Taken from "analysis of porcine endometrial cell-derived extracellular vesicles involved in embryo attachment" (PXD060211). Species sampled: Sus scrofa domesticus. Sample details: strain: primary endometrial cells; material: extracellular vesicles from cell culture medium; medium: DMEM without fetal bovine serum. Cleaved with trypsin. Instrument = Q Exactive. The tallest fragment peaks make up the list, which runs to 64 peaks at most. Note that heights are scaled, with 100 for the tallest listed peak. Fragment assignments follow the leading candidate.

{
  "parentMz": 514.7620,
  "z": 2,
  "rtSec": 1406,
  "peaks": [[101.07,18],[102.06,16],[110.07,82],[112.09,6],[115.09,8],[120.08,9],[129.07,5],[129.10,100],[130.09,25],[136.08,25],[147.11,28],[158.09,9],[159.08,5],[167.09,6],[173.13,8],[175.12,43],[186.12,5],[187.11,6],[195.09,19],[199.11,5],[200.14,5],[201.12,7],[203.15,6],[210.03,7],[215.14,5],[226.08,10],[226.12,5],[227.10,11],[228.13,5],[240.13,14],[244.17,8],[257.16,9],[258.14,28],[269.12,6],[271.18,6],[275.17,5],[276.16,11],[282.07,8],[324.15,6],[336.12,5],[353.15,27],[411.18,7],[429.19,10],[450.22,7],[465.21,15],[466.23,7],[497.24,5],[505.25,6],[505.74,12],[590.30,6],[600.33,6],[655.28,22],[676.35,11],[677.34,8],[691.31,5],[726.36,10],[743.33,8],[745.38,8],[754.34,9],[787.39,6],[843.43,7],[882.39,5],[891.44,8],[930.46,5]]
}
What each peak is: 147.11 (y1 +K), 275.17 (y2 +Q), 600.33 (y5 +PEV), 891.44 (y8 +GFS), 195.09 (b2 +HG), 429.19 (b4 +FS), 655.28 (b6 +PE), 754.34 (b7 +V), 129.10 (y1-H2O), 130.09 (y1-NH3), 257.16 (y2-H2O), 258.14 (y2-NH3), 324.15 (b3-H2O), 411.18 (b4-H2O), 167.09 (a2), 726.36 (a7), 101.07 (Q immonium), 102.06 (E immonium), 110.07 (H immonium), 120.08 (F immonium)
Top hit: HGFSPEVQK
ID confidence: 0.99
Mods: none
Precursor mass error: +0.7 ppm
Explained intensity: 52%
Bond coverage: 6 of 8
Observed mass: 1027.509 Da
Specificity: one end was not made by the enzyme